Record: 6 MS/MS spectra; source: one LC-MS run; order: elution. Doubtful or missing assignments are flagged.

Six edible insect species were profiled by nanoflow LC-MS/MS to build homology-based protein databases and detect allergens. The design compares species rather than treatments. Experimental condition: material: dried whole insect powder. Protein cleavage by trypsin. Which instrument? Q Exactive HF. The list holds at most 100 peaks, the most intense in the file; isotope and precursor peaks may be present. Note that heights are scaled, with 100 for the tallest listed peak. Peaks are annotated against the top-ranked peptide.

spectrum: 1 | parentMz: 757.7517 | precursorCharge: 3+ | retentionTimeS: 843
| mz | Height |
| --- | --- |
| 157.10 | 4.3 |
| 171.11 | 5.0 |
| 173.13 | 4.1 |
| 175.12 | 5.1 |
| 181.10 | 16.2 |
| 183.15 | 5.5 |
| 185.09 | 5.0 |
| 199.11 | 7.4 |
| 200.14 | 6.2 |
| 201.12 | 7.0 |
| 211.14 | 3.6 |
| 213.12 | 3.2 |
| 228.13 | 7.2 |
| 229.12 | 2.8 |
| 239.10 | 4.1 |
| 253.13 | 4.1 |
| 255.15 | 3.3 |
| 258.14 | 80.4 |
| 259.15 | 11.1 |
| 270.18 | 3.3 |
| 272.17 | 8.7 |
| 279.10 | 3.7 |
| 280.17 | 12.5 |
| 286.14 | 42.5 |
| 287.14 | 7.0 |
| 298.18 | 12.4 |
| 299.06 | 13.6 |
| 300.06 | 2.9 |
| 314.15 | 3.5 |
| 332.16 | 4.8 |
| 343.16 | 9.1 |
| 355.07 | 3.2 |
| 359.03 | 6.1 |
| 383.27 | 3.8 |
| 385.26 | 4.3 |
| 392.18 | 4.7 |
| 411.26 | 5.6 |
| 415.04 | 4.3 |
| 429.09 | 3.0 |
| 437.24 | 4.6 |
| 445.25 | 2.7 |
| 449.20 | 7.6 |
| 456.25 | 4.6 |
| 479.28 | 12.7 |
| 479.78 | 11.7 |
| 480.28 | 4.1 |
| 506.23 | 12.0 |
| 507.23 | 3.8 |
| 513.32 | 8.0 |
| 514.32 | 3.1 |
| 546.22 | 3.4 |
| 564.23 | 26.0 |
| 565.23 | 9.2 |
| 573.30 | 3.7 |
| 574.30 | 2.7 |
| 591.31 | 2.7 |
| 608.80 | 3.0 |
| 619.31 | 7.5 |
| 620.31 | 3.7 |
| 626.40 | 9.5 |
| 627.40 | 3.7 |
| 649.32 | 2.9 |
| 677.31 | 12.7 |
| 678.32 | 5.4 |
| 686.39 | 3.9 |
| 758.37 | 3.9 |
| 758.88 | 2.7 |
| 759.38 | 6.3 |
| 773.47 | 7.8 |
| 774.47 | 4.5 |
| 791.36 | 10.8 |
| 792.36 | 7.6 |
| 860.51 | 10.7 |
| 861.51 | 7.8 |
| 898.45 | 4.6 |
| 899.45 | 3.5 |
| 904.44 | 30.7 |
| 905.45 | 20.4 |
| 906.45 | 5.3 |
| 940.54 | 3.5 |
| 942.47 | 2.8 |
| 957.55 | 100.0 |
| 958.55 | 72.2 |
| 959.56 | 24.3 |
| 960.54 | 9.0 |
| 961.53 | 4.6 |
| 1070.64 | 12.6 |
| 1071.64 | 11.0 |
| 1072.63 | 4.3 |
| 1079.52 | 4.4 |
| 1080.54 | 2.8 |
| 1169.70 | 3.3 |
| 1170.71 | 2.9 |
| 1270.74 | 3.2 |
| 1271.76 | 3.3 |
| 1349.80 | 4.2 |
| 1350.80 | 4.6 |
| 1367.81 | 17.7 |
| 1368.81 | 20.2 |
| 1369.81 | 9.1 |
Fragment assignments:
175.12 y1+
272.17 y2+
385.26 y3+
513.32 y4+
626.40 y5+
773.47 y6+
860.51 y7+
957.55 y8+
479.28 y8++
1070.64 y9+
1169.70 y10+
1270.74 y11+
1367.81 y12+
286.14 b2+
449.20 b3+
564.23 b4+
677.31 b5+
791.36 b6+
904.44 b7+
255.15 y2-NH3+
1349.80 y12-H2O+
546.22 b4-H2O+
258.14 a2+
649.32 a5+
157.10 internal PS-CO
171.11 internal PT-CO
173.13 internal TV-CO
181.10 internal PT-H2O
183.15 internal IP-CO
185.09 internal PS
199.11 internal PT
200.14 internal IN-CO
201.12 internal TV
211.14 internal IP
228.13 internal IN
229.12 internal DI
279.10 internal YD
280.17 internal PTV-H2O
298.18 internal PTV
314.15 internal PSF-H2O
332.16 internal PSF
343.16 internal DIN
392.18 internal LYD
411.26 internal IPTV
445.25 internal LPSF
456.25 internal DINI
506.23 internal YDIN
573.30 internal PSFIQ
259.15 a2+ 13C
287.14 b2+ 13C
479.78 y8++ 13C
480.28 y8++ 13C2
507.23 internal YDIN 13C
514.32 y4+ 13C
565.23 b4+ 13C
627.40 y5+ 13C
678.32 b5+ 13C
774.47 y6+ 13C
792.36 b6+ 13C
861.51 y7+ 13C
905.45 b7+ 13C
906.45 b7+ 13C2
958.55 y8+ 13C
959.56 y8+ 13C2
1071.64 y9+ 13C
1170.71 y10+ 13C
1350.80 y12-H2O+ 13C
1368.81 y12+ 13C
1369.81 y12+ 13C2
First choice: [Carbamidomethyl]-DLYDINIPTVLPSFIQLPR
Est. probability: 0.75
Could also be: n/a
Measured neutral mass: 2270.233 Da

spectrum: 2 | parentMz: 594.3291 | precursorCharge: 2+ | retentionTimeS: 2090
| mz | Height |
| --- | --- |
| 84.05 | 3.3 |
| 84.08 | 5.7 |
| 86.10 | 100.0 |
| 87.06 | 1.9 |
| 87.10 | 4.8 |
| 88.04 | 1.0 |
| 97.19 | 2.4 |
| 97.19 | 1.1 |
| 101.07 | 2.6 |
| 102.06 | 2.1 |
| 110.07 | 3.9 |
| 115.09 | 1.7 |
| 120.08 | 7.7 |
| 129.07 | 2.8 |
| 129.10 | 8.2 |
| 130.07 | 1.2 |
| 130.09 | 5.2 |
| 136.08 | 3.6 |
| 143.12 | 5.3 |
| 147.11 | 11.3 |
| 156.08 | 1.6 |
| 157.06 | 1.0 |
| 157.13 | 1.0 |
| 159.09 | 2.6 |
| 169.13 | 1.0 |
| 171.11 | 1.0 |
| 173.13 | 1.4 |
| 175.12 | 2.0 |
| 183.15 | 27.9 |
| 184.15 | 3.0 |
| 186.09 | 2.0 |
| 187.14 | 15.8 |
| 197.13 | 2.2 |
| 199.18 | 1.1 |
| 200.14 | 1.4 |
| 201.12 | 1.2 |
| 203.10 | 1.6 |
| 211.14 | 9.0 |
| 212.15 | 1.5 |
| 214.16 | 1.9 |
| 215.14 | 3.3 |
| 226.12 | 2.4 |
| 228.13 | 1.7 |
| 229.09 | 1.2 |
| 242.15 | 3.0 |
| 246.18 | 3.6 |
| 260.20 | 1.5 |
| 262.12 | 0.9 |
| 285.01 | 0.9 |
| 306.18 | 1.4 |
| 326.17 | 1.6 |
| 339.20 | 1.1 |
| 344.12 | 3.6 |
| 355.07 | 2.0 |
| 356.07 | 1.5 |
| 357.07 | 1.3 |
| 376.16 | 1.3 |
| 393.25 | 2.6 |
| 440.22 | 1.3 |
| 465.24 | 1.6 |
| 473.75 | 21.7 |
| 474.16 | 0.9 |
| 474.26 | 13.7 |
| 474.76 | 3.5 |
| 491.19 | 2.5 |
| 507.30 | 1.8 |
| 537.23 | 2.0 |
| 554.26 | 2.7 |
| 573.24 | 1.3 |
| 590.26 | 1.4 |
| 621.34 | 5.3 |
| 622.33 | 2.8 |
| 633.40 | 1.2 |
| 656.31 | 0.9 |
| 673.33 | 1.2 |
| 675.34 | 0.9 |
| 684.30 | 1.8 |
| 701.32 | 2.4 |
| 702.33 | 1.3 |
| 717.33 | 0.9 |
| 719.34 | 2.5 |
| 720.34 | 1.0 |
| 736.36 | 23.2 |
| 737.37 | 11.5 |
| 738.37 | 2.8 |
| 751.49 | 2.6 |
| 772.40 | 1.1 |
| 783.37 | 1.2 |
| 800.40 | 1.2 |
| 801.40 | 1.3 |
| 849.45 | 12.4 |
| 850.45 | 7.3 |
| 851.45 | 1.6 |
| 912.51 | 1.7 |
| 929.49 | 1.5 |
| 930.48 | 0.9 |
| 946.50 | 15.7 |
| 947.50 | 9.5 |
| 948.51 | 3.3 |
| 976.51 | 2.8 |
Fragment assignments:
147.11 y1+
246.18 y2+
393.25 y3+
507.30 y4+
621.34 y5+
736.36 y6+
849.45 y7+
946.50 y8+
473.75 y8++
129.07 b2+
242.15 b3+
339.20 b4+
129.10 y1-H2O+
130.09 y1-NH3+
719.34 y6-NH3+
465.24 y8-NH3++
101.07 a2+
214.16 a3+
143.12 internal GI-CO
171.11 internal GI
183.15 internal IP-CO
211.14 internal IP
229.09 internal NN
262.12 internal NF
326.17 internal PLN[Deamidated]
344.12 internal N[Deamidated]NN
376.16 internal NNF
440.22 internal PLN[Deamidated]N
491.19 internal N[Deamidated]NNF
554.26 internal PLN[Deamidated]NN
701.32 internal PLN[Deamidated]NNF
84.08 immonium K-NH3
86.10 immonium L/I
87.06 immonium N
120.08 immonium F
87.10 immonium L/I 13C
184.15 internal IP-CO 13C
212.15 internal IP 13C
474.26 y8++ 13C
474.76 y8++ 13C2
622.33 y5+ 13C
702.33 internal PLN[Deamidated]NNF 13C
720.34 y6-NH3+ 13C
737.37 y6+ 13C
738.37 y6+ 13C2
850.45 y7+ 13C
851.45 y7+ 13C2
947.50 y8+ 13C
948.51 y8+ 13C2
First choice: AGIPLN[Deamidated]NNFVK
Est. probability: 0.95
Could also be: n/a
Modifications: deamidation on N6; Calculated mass: 1186.6346 Da; From protein: Glyceraldehyde-3-phosphate dehydrogenase (H8YU84); Measured neutral mass: 1186.644 Da; Stretches of unproven order: A1-G2

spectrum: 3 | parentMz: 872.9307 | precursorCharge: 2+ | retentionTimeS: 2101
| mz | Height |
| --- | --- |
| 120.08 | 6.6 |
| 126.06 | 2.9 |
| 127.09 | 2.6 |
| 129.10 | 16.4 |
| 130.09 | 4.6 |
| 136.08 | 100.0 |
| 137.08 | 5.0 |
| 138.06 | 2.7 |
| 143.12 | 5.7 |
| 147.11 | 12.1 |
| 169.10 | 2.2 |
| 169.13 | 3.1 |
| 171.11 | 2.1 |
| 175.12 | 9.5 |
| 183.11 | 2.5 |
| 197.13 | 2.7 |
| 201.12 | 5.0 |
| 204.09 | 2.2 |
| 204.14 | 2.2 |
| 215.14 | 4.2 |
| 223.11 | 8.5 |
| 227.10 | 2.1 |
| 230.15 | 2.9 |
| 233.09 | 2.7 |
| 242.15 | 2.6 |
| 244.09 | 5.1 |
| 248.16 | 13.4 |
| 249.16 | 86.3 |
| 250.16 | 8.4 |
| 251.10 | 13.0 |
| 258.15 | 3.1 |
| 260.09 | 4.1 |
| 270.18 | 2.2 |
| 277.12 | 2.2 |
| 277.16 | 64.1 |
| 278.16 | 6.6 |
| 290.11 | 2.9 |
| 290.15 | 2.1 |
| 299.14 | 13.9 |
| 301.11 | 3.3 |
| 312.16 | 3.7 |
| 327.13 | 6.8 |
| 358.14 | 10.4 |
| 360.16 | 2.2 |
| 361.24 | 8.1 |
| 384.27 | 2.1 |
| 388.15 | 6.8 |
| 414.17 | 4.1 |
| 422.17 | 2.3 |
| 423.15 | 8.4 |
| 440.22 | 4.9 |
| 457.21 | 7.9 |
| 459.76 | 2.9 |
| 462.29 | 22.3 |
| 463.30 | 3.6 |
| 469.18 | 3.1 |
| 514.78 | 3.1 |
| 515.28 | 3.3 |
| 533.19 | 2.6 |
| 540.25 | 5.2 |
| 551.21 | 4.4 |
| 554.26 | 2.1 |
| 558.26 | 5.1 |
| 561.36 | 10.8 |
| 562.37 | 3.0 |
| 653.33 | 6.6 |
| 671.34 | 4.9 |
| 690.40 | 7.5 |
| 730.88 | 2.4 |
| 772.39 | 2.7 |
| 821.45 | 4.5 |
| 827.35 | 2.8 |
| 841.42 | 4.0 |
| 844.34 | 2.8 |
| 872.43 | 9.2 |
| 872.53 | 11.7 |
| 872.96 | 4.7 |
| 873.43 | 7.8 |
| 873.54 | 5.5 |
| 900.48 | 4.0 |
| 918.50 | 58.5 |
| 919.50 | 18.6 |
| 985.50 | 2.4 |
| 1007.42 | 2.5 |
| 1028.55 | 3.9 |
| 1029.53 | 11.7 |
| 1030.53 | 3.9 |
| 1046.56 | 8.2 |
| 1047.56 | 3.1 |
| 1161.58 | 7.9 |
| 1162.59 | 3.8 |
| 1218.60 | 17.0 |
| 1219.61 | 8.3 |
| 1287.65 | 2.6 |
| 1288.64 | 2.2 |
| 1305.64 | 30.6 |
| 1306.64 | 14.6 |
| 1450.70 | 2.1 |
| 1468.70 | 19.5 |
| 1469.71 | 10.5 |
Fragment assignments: no assignments
First choice: unknown
Measured neutral mass: 1743.847 Da

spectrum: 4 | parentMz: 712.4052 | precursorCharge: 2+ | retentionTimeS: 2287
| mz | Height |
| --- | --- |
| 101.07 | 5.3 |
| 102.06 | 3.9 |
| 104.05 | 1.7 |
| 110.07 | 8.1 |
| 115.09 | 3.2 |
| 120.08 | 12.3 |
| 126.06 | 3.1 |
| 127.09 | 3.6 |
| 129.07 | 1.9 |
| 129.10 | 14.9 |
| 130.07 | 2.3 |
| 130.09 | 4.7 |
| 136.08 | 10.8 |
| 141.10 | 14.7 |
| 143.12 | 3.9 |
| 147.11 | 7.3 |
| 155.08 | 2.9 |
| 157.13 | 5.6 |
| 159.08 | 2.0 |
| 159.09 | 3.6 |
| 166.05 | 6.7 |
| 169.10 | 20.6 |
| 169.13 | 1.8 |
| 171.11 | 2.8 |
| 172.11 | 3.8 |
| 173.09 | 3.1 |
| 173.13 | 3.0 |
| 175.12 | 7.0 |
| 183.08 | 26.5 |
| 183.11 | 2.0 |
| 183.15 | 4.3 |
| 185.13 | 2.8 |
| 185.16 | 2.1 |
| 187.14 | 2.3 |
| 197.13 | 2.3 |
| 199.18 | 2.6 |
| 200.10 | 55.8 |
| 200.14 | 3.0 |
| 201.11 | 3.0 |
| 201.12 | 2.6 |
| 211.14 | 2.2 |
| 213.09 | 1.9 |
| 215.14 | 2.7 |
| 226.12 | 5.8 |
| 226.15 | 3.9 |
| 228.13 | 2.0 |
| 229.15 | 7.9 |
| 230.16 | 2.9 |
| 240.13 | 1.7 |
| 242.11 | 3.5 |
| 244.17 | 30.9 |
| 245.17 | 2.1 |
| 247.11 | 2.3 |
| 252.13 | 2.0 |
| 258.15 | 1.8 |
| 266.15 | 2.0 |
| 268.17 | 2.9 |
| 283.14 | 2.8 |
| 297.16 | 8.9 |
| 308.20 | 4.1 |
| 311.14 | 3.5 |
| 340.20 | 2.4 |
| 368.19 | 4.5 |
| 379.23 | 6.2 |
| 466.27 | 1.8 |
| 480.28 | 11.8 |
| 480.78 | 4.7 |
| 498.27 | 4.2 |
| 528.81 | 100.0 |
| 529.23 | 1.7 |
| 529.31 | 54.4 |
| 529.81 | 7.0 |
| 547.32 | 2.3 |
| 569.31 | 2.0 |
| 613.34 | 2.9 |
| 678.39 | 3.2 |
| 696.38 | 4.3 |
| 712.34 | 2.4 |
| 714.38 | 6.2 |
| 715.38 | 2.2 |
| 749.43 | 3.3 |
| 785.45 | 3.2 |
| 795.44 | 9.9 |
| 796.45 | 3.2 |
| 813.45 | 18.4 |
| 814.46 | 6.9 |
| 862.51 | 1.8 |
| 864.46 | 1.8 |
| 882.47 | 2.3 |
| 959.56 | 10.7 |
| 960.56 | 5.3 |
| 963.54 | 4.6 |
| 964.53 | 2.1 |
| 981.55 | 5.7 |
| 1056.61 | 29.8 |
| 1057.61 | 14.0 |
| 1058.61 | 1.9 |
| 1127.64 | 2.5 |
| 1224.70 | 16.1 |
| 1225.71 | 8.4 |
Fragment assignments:
147.11 y1+
244.17 y2+
678.39 y6+
749.43 y7+
862.51 y8+
959.56 y9+
480.28 y9++
1056.61 y10+
528.81 y10++
1127.64 y11+
1224.70 y12+
200.10 b2+
297.16 b3+
368.19 b4+
129.10 y1-H2O+
130.09 y1-NH3+
226.15 y2-H2O+
183.08 b2-NH3+
172.11 a2+
340.20 a4+
141.10 internal PA-CO
157.13 internal LA-CO
159.08 internal AS
169.10 internal PA
169.13 internal VP-CO
173.13 internal TV-CO
183.11 internal TV-H2O
183.15 internal PL-CO
185.13 internal LA
197.13 internal VP
201.12 internal TV
211.14 internal PL
226.12 internal QP
266.15 internal PAP
308.20 internal PPL
379.23 internal APPL
466.27 internal PPLAS
547.32 internal PAPPLA
613.34 internal PPLASF
101.07 immonium Q
120.08 immonium F
201.11 b2+ 13C
245.17 y2+ 13C
480.78 y9++ 13C
529.31 y10++ 13C
529.81 y10++ 13C2
960.56 y9+ 13C
1057.61 y10+ 13C
1058.61 y10+ 13C2
1225.71 y12+ 13C
First choice: AQPAPPLASFTVPK
Est. probability: 0.99
Could also be: n/a
Modifications: none; Calculated mass: 1422.7871 Da; From protein: Apolipophorins (Q9U943); Measured neutral mass: 1422.796 Da; Stretches of unproven order: A1-Q2, S9-V12

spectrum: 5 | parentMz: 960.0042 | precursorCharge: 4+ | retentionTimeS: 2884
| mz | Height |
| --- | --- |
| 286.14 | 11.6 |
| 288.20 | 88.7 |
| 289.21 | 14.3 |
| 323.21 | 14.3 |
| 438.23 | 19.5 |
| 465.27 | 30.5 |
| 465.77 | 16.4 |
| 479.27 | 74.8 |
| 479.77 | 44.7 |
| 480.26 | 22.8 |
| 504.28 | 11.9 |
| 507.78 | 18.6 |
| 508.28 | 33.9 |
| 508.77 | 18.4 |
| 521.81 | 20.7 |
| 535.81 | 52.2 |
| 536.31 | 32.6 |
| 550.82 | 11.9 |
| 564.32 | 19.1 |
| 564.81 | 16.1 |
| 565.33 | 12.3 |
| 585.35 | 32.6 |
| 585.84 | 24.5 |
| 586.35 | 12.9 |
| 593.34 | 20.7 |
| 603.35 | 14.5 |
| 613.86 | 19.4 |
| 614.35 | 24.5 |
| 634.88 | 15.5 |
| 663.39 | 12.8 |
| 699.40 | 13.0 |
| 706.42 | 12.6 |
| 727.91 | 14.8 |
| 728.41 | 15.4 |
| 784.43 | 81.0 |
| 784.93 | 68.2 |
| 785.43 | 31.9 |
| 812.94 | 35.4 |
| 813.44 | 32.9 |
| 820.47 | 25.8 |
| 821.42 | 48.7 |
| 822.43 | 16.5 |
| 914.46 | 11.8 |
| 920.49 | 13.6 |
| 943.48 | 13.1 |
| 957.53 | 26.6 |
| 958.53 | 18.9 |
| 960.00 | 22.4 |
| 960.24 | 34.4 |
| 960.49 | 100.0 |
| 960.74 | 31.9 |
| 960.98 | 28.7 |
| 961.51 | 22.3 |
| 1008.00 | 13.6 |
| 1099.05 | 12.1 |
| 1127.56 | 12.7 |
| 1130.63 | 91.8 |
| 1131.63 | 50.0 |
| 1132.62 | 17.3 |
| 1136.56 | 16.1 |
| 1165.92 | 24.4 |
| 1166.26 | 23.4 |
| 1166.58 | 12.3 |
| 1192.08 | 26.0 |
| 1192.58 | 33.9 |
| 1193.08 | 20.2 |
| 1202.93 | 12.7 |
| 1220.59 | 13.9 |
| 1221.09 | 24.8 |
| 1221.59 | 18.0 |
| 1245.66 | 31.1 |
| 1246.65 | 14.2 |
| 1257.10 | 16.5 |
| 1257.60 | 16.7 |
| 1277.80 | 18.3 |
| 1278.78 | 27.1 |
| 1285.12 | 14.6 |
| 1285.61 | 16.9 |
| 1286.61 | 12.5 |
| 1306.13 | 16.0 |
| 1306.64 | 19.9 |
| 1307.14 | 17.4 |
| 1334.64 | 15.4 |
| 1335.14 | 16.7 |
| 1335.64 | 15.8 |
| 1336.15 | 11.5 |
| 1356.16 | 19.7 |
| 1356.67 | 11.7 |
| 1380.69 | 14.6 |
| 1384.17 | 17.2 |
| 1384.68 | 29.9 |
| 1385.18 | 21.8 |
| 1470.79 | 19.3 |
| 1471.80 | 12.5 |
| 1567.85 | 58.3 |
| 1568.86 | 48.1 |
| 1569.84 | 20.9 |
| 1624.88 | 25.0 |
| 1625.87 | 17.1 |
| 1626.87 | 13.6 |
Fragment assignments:
288.20 y2+
504.28 y4+
603.35 y5+
821.42 y7+
920.49 y8+
1130.63 y10+
1245.66 y11+
1470.79 y13+
1567.85 y14+
784.43 y14++
1127.56 y19++
1192.08 y20++
1220.59 y21++
1285.12 y22++
1334.64 y23++
1384.17 y24++
480.26 b4+
593.34 b5+
706.42 b6+
820.47 b7+
957.53 b8+
479.27 b8++
535.81 b9++
585.35 b10++
634.88 b11++
699.40 b12++
727.91 b13++
508.28 y9-H2O++
960.00 precursor++++
286.14 internal VEG
323.21 internal PPK
438.23 internal PPKD
289.21 y2+ 13C
479.77 b8++ 13C
508.77 y9-H2O++ 13C
536.31 b9++ 13C
585.84 b10++ 13C
586.35 b10++ 13C2
728.41 b13++ 13C
784.93 y14++ 13C
785.43 y14++ 13C2
822.43 y7+ 13C
958.53 b8+ 13C
1131.63 y10+ 13C
1192.58 y20++ 13C
1193.08 y20++ 13C2
1221.09 y21++ 13C
1221.59 y21++ 13C2
1285.61 y22++ 13C
1335.14 y23++ 13C
1335.64 y23++ 13C2
1336.15 y23++ 13C3
1384.68 y24++ 13C
1385.18 y24++ 13C2
1471.80 y13+ 13C
1568.86 y14+ 13C
First choice: TLQHLINHIVVEGEE[Carbamidomethyl]DEQQPPKDPLVSMVTDLR
Est. probability: 0.30
Could also be: TLQHLINHIVVEGE[Carbamidomethyl]EDEQQPPKDPLVSMVTDLR (0.25); TLQHLINHIVVE[Carbamidomethyl]GEEDEQQPPKDPLVSMVTDLR (0.10)
Measured neutral mass: 3835.988 Da

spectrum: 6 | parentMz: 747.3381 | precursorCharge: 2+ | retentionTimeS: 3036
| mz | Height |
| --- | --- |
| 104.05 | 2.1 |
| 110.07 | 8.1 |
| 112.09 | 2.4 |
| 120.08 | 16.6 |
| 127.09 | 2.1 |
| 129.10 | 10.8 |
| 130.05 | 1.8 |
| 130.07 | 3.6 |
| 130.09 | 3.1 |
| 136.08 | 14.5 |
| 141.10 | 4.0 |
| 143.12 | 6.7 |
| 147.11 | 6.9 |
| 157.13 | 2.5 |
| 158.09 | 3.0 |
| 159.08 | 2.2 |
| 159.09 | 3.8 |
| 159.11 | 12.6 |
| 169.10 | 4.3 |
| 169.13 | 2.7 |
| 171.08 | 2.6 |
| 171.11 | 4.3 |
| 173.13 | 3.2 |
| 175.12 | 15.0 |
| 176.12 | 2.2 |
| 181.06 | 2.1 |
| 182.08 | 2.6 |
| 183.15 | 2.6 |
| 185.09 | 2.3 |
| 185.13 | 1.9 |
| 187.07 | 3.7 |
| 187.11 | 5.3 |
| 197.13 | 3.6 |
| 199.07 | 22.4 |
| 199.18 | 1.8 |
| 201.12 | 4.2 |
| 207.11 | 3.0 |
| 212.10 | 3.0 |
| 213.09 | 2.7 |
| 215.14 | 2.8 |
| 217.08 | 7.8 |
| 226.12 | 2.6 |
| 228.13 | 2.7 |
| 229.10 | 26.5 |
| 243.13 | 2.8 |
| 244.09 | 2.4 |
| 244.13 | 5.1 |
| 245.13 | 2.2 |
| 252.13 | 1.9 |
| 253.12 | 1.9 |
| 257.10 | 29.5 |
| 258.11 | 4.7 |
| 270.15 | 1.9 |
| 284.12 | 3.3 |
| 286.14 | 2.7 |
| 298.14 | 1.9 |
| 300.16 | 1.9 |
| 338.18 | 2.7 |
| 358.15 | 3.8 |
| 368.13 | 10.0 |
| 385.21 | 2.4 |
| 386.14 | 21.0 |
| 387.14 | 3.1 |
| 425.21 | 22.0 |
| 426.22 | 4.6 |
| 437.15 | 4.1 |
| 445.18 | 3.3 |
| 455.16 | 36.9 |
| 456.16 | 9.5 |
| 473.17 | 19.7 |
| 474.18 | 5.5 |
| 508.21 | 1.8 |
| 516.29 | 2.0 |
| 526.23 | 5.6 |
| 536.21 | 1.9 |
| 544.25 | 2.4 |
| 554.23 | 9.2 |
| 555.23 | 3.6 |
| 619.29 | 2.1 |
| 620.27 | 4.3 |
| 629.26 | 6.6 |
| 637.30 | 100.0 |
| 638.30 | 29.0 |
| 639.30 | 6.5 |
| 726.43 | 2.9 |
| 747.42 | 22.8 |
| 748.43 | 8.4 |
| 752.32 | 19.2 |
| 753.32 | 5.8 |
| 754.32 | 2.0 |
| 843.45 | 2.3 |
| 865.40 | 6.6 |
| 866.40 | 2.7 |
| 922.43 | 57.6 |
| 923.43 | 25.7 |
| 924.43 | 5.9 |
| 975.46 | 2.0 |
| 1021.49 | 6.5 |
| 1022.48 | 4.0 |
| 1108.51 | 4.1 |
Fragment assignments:
175.12 y1+
338.18 y2+
425.21 y3+
637.30 y5+
752.32 y6+
922.43 y8+
1021.49 y9+
619.29 y11++
257.10 b2+
386.14 b3+
473.17 b4+
629.26 b6+
158.09 y1-NH3+
620.27 y5-NH3+
368.13 b3-H2O+
455.16 b4-H2O+
554.23 b5-H2O+
229.10 a2+
358.15 a3+
445.18 a4+
143.12 internal GL-CO
159.11 internal SV-CO
169.10 internal SV-H2O
171.11 internal GL
185.09 internal DP-CO
187.11 internal SV
199.07 internal ES-H2O
213.09 internal DP
215.14 internal LE-CO
217.08 internal ES
226.12 internal SVG-H2O
243.13 internal LE
244.13 internal SVG
286.14 internal GLD
385.21 internal VGLD
112.09 immonium R-NH3
136.08 immonium Y
176.12 y1+ 13C
387.14 b3+ 13C
426.22 y3+ 13C
456.16 b4-H2O+ 13C
474.18 b4+ 13C
555.23 b5-H2O+ 13C
638.30 y5+ 13C
639.30 y5+ 13C2
753.32 y6+ 13C
754.32 y6+ 13C2
923.43 y8+ 13C
924.43 y8+ 13C2
First choice: C[Pyro-carbamidomethyl]LESVGLDPDSYR
Est. probability: 0.75
Could also be: n/a
Measured neutral mass: 1492.662 Da